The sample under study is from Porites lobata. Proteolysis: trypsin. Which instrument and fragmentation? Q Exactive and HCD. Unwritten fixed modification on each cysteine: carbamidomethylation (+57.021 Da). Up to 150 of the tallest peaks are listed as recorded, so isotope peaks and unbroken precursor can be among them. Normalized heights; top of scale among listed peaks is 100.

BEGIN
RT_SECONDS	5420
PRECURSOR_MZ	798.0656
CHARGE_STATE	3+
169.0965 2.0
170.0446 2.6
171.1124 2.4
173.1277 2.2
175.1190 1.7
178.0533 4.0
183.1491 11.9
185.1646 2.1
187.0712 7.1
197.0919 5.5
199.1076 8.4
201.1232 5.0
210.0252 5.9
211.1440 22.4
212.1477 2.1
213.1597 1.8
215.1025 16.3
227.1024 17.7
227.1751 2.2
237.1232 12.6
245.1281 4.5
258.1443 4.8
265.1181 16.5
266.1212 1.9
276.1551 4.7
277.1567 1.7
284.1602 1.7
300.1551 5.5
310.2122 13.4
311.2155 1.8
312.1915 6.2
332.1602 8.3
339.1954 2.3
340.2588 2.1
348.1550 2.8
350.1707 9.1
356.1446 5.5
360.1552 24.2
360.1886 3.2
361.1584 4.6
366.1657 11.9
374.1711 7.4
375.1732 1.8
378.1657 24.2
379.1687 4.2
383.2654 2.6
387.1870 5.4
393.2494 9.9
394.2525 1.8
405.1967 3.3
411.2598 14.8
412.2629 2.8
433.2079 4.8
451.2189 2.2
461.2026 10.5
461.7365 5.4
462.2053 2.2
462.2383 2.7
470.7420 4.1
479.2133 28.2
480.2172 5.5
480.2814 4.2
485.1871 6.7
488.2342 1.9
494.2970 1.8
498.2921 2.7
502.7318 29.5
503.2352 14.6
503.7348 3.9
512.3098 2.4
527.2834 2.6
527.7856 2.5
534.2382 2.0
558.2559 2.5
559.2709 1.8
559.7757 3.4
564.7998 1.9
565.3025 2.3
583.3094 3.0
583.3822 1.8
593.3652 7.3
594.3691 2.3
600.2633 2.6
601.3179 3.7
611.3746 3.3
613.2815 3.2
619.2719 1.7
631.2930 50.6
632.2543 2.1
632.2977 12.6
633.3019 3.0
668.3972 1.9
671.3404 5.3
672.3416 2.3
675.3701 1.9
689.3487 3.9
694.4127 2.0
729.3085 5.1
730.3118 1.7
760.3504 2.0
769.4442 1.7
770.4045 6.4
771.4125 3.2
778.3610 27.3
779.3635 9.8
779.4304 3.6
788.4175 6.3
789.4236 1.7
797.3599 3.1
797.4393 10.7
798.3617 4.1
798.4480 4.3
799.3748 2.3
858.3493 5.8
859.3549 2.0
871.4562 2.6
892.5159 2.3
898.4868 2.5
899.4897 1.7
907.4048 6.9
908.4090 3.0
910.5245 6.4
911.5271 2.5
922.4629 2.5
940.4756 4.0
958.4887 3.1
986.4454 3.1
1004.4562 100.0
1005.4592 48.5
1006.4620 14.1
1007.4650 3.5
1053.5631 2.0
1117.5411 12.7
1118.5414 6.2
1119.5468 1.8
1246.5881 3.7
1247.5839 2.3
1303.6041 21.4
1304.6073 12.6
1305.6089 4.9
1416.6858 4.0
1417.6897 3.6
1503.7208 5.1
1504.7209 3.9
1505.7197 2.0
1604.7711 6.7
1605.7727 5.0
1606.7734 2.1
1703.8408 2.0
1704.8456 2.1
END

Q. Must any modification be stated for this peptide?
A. Yes. Reportable: acetylation on the N-terminus.

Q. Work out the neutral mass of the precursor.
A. Take the m/z, subtract 1.00728, multiply what remains by 3, and you get 2391.175 Da.

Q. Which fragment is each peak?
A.
276.1551  y2 +EK
405.1967  y3 +E
534.2382  y4 +E
631.2930  y5 +P
778.3610  y6 +F
907.4048  y7 +E
1004.4562  y8 +P
502.7318  y8²⁺
1117.5411  y9 +L
559.2709  y9²⁺
1246.5881  y10 +E
1303.6041  y11 +G
1416.6858  y12 +L
1503.7208  y13 +S
1604.7711  y14 +T
1703.8408  y15 +V
672.3416  y18³⁺ +TPL
215.1025  b2 +(ac)-AT
378.1657  b3 +Y
479.2133  b4 +T
689.3487  b6 +PL
788.4175  b7 +V
258.1443  y2-H2O
387.1870  y3-H2O
613.2815  y5-H2O
760.3504  y6-H2O
986.4454  y8-H2O
197.0919  b2-H2O
360.1552  b3-H2O
461.2026  b4-H2O
558.2559  b5-H2O
671.3404  b6-H2O
770.4045  b7-H2O
871.4562  b8-H2O
958.4887  b9-H2O
350.1707  a3
451.2189  a4
171.1124  internal LG
173.1277  internal VT-CO
183.1491  internal PL-CO
185.1646  internal LV-CO
187.0712  internal GE
199.1076  internal TP
201.1232  internal VT
211.1440  internal PL
213.1597  internal LV
227.1024  internal PE
237.1232  internal TY-CO
245.1281  internal FP
265.1181  internal TY
300.1551  internal LGE
310.2122  internal PLV
312.1915  internal TPL
348.1550  internal TYT-H2O
356.1446  internal PEE
366.1657  internal TYT
374.1711  internal PEF
411.2598  internal TPLV
485.1871  internal PEEE
498.2921  internal PLVTS
600.2633  internal PEFPE
611.3746  internal PLVTSL
729.3085  internal PEFPEE
212.1477  internal PL+i
266.1212  internal TY+i
277.1567  y2+i
311.2155  internal PLV+i
361.1584  b3-H2O+i
375.1732  internal PEF+i
379.1687  b3+i
412.2629  internal TPLV+i
462.2053  b4-H2O+i
480.2172  b4+i
503.2352  y8²⁺+i
503.7348  y8²⁺+2i
632.2977  y5+i
633.3019  y5+2i
730.3118  internal PEFPEE+i
771.4125  b7-H2O+i
779.3635  y6+i
789.4236  b7+i
908.4090  y7+i
1005.4592  y8+i
1006.4620  y8+2i
1007.4650  y8+3i
1118.5414  y9+i
1119.5468  y9+2i
1247.5839  y10+i
1304.6073  y11+i
1305.6089  y11+2i
1417.6897  y12+i
1504.7209  y13+i
1505.7197  y13+2i
1605.7727  y14+i
1606.7734  y14+2i
1704.8456  y15+i

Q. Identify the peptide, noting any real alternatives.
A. (ac)-ATYTPLVTSLGELPEFPEEEK [99%]